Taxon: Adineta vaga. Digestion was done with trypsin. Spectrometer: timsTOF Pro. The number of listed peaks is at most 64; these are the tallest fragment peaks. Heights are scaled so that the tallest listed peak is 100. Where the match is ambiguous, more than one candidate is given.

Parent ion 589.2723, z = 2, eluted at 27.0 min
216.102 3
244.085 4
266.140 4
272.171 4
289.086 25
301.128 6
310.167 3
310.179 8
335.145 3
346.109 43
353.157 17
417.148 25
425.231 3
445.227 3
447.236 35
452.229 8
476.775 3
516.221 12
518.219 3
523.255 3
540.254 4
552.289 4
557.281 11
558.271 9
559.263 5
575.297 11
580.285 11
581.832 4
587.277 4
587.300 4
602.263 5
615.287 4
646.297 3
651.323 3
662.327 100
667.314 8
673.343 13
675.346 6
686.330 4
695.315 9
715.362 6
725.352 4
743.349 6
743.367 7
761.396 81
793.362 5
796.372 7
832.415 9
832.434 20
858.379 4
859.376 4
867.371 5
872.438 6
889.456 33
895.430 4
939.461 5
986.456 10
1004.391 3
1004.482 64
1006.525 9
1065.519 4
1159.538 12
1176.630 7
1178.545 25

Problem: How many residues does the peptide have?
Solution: The peptide has 10 residues.

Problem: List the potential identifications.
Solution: (ac)-MDGAVSQHYK
Reliability: 99%

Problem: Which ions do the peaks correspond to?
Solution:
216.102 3 unknown
244.085 4 unknown
266.140 4 unknown
272.171 4 unknown
289.086 25 b2
301.128 6 internal-HY
310.167 3 unknown
310.179 8 y2
335.145 3 internal-SQH-H2O
346.109 43 b3
353.157 17 internal-SQH
417.148 25 b4
425.231 3 unknown
445.227 3 y8++
447.236 35 y3
452.229 8 internal-VSQH
476.775 3 unknown
516.221 12 b5
518.219 3 unknown
523.255 3 unknown
540.254 4 unknown
552.289 4 unknown
557.281 11 unknown
558.271 9 y4-NH3
559.263 5 unknown
575.297 11 y4
580.285 11 unknown
581.832 4 unknown
587.277 4 unknown
587.300 4 unknown
602.263 5 unknown
615.287 4 unknown
646.297 3 unknown
651.323 3 unknown
662.327 100 y5
667.314 8 unknown
673.343 13 unknown
675.346 6 unknown
686.330 4 unknown
695.315 9 unknown
715.362 6 unknown
725.352 4 unknown
743.349 6 unknown
743.367 7 unknown
761.396 81 y6
793.362 5 unknown
796.372 7 unknown
832.415 9 unknown
832.434 20 y7
858.379 4 unknown
859.376 4 unknown
867.371 5 unknown
872.438 6 y8-NH3
889.456 33 y8
895.430 4 unknown
939.461 5 unknown
986.456 10 unknown
1004.391 3 unknown
1004.482 64 y9
1006.525 9 unknown
1065.519 4 unknown
1159.538 12 unknown
1176.630 7 unknown
1178.545 25 unknown

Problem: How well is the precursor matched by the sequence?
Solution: From the calculated m/z, 589.2690, an error of +5.7 ppm follows.